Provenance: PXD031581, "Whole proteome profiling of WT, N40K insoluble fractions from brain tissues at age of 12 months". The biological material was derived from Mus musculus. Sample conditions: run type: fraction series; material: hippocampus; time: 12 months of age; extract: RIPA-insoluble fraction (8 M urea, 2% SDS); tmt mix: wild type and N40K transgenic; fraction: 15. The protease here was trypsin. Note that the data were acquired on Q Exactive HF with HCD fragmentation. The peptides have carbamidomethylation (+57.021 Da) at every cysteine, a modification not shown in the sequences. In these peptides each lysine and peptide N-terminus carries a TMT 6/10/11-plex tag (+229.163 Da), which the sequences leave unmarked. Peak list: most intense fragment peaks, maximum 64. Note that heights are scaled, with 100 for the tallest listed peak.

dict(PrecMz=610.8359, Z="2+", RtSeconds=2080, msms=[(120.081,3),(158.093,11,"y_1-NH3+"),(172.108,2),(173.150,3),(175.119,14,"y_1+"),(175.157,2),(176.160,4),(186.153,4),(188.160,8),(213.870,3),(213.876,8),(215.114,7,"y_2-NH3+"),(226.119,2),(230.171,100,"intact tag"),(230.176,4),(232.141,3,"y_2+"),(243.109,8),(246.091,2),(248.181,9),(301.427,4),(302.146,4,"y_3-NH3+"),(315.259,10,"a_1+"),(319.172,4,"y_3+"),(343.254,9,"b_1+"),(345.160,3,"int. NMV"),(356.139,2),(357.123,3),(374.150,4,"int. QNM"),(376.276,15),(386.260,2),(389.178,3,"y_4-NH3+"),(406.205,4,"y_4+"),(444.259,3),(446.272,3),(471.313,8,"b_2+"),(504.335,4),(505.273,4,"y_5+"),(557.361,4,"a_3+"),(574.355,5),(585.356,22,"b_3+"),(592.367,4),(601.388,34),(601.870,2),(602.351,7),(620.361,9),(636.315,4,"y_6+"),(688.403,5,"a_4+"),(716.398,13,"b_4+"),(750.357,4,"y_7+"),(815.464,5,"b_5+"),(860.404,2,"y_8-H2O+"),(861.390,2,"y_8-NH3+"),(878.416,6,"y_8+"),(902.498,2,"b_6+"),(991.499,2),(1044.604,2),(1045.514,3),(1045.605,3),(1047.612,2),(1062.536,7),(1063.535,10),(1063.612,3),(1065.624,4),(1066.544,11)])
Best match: IQNMVSSGR (prob. 0.99)
PTMs: only the fixed ones
Precursor mass error: +2.2 ppm
Explained intensity: 55%
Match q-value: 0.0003
Taxon: Mus musculus
Neutral mass: 1219.657 Da